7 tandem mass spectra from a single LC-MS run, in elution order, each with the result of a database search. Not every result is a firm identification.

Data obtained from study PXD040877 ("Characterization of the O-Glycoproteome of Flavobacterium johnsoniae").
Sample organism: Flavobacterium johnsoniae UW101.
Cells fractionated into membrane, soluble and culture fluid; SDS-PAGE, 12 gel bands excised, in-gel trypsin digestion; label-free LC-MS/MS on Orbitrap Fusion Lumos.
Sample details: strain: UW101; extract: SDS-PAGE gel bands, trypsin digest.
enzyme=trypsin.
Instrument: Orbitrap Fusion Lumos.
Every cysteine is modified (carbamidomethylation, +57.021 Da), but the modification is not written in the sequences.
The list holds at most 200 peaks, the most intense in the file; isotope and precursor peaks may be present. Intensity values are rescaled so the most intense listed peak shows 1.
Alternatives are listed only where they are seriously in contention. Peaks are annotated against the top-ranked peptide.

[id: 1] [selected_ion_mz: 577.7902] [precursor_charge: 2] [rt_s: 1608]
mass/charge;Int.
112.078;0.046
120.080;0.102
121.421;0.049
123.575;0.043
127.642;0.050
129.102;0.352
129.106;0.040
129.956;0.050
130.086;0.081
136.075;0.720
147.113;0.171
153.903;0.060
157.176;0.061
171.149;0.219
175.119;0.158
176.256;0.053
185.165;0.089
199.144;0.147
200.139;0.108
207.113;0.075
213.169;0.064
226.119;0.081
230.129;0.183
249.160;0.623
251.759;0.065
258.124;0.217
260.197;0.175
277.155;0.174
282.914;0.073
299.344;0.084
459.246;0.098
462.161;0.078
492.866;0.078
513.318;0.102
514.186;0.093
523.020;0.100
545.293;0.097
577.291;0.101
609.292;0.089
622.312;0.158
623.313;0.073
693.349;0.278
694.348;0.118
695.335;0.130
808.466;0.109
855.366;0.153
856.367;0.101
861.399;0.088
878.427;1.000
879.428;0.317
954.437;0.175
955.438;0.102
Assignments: F immonium = 120.080, Y immonium = 136.075, y1+ = 175.119, a2+ = 249.160, b2+ = 277.155, y3+ = 459.246, y4+ = 622.312, y4+ M+1 = 623.313, y5+ = 693.349, y5+ M+1 = 694.348, y7-NH3+ = 861.399, y7+ = 878.427, y7+ M+1 = 879.428
Hits:
* YIGQAYFHR | 0.90
Intensity explained: 49%; Species: Flavobacterium johnsoniae; Neutral mass: 1153.566 Da; Order not shown by the fragments: Y1-I2, G3-Q4, F7-H8

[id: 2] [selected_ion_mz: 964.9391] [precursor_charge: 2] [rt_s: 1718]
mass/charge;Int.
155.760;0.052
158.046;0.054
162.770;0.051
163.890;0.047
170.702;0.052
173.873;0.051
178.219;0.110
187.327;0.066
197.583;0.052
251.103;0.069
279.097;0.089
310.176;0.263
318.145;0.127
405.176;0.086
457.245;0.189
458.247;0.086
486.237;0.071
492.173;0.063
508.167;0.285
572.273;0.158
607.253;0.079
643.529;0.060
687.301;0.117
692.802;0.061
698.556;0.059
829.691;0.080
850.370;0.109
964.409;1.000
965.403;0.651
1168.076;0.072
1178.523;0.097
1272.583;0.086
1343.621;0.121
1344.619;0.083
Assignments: no ion series assigned
Hits: unassigned
Neutral mass: 1927.864 Da

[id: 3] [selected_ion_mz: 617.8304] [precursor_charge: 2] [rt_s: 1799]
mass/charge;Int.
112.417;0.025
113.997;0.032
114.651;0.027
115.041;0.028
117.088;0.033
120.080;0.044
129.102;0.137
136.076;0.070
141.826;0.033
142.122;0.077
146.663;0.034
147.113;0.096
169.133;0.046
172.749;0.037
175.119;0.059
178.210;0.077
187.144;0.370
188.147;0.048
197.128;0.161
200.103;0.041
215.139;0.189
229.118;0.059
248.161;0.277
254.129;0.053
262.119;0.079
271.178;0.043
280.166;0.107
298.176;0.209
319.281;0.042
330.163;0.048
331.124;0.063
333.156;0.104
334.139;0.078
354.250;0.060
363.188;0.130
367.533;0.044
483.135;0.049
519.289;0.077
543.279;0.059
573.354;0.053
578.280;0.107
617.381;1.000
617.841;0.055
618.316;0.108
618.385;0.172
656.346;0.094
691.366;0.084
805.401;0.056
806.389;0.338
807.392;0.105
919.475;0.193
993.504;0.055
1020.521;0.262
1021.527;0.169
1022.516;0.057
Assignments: no ion series assigned
Hits: no reliable match
Neutral mass: 1233.646 Da

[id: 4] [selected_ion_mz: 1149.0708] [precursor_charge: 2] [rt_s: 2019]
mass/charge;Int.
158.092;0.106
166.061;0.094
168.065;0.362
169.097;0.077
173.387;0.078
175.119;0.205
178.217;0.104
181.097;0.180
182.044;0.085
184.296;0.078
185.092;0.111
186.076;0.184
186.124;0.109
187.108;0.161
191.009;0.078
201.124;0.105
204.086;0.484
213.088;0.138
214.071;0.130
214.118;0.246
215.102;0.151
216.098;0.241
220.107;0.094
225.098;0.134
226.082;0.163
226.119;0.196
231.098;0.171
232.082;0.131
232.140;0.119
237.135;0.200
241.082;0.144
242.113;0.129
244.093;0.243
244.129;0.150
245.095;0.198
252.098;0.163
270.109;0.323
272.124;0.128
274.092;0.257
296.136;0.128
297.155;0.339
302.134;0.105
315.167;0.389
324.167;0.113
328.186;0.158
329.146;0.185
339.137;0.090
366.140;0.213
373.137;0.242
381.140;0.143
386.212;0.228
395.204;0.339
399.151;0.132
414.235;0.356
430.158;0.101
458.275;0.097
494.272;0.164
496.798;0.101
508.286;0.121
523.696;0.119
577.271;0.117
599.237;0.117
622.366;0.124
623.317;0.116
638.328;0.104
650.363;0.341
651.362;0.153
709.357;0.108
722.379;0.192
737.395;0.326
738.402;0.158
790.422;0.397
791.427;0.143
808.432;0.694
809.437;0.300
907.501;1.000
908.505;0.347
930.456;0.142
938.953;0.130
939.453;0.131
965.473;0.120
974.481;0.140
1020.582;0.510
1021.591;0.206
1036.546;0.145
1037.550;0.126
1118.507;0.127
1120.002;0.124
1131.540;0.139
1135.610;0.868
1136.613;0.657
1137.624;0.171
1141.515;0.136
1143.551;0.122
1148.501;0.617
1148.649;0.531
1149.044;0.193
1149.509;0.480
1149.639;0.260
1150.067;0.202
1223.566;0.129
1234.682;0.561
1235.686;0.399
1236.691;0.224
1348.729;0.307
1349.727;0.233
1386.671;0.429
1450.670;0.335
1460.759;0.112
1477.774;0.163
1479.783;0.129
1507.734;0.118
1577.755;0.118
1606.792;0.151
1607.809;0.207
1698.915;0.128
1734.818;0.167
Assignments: no ion series assigned
Hits: no peptide assigned
Neutral mass: 2296.127 Da

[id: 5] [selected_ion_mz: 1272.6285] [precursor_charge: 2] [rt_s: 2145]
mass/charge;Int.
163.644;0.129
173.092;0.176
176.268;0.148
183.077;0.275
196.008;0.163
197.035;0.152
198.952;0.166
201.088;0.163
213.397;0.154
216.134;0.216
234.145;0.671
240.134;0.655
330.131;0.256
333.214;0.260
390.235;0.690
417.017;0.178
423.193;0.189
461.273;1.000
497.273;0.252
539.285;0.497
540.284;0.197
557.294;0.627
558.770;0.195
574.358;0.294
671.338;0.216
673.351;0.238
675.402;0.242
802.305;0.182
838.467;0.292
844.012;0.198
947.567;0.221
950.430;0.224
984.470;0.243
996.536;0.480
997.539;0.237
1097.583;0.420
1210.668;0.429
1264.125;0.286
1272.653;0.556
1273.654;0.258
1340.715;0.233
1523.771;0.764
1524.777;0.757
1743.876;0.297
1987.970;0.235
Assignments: no ion series assigned
Hits: unknown
Neutral mass: 2543.242 Da

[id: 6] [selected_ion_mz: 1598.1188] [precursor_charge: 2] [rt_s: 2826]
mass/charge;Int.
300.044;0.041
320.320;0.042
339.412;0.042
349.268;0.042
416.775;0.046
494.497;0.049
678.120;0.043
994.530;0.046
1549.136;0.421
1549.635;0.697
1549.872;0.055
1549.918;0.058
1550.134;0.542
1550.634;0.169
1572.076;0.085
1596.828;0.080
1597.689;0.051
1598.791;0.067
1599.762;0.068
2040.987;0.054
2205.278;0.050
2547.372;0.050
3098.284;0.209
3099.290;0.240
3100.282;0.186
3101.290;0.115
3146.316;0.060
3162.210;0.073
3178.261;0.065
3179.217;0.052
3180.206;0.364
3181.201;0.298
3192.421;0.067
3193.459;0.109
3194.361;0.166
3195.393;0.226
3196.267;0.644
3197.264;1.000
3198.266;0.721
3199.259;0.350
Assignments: no ion series assigned
Hits: unassigned
Neutral mass: 3194.223 Da

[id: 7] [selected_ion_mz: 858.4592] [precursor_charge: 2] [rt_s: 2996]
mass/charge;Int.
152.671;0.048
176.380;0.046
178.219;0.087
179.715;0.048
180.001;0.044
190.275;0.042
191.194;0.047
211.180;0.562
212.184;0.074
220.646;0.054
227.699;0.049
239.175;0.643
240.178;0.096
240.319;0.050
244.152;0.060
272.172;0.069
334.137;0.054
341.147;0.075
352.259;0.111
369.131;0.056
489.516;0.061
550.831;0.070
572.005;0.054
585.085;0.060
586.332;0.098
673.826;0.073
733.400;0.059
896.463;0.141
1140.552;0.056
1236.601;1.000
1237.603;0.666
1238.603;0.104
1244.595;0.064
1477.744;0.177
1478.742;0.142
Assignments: no ion series assigned
Hits: no peptide assigned
Neutral mass: 1714.904 Da